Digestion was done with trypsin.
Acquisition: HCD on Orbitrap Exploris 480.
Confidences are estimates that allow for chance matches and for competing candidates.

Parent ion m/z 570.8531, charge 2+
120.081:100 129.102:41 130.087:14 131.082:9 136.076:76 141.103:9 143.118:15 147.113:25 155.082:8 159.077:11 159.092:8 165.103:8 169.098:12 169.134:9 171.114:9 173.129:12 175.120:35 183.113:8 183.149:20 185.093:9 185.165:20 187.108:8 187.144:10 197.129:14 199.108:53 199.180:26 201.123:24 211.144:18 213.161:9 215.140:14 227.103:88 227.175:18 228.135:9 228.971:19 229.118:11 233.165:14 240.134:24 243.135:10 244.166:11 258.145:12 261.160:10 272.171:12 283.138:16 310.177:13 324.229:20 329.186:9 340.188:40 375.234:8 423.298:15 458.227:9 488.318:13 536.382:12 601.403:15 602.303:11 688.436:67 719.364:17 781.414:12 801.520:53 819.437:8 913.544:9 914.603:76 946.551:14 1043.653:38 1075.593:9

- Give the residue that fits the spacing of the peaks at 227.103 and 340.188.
  The gap comes to 113.085. The residue that fits is leucine or isoleucine (L/I), residue mass 113.084.

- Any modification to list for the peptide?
  No reportable modification.

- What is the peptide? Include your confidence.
  PELLSLLSLR
Probability: 99%

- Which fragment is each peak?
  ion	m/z
b_2	227.103
y_8	914.603
y_6	688.436
y_7	801.520
a_2	199.108
b_3	340.188
y_9	1043.653
y_1	175.120
y_5	601.403
y_4	488.318
y_3	375.234

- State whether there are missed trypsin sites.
  No, none.

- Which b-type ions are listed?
  b2 and b3.